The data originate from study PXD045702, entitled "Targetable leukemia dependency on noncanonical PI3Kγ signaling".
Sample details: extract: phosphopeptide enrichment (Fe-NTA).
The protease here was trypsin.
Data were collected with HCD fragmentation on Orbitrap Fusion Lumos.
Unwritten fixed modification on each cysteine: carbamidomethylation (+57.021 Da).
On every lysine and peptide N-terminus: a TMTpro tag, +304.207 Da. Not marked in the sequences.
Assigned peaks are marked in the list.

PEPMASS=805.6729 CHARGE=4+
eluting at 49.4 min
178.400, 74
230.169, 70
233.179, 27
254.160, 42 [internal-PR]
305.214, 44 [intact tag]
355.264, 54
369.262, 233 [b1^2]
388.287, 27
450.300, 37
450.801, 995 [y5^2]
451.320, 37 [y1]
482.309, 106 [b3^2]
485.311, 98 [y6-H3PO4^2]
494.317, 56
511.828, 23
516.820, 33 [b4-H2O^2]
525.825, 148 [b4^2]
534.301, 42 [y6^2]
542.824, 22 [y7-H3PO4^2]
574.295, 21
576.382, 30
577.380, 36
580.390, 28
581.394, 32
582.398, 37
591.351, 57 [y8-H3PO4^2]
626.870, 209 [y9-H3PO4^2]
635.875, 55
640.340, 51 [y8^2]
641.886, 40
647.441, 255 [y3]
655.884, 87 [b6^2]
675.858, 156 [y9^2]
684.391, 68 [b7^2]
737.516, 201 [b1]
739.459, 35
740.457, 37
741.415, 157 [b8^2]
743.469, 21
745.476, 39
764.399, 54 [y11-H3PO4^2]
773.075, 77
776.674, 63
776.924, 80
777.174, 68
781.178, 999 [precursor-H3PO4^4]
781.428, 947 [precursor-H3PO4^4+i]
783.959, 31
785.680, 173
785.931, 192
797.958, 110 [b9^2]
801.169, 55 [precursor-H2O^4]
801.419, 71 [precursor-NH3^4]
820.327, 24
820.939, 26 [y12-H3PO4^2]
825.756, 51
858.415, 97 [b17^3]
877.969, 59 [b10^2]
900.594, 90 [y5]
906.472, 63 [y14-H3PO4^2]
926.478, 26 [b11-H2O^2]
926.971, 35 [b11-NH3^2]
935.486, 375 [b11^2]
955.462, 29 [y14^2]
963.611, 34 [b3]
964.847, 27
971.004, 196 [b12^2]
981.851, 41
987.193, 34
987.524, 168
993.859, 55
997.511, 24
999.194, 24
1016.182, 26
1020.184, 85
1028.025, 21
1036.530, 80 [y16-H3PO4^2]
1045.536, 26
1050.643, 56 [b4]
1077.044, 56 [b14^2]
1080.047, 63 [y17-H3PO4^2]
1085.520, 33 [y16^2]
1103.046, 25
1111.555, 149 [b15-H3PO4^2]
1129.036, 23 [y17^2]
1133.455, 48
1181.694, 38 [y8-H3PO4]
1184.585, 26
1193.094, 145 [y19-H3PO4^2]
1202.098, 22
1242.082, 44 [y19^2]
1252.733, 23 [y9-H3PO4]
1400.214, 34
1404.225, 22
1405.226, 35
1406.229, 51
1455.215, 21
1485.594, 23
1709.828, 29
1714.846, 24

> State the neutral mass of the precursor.
M = (m/z − 1.00728) × 4 = 3218.662 Da.

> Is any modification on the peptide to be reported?
Yes. Modification(s): phosphorylation on S15.

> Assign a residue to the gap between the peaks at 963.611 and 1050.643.
Spacing 87.032 -> serine (S), residue mass 87.032.

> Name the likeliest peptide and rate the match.
KPESPYGNLCDAPDS(+79.97)PRPVK (prob. 0.99)

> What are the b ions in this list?
b1, b3, b4, b6, b7, b8, b9, b10, b11, b12, b14 and b17.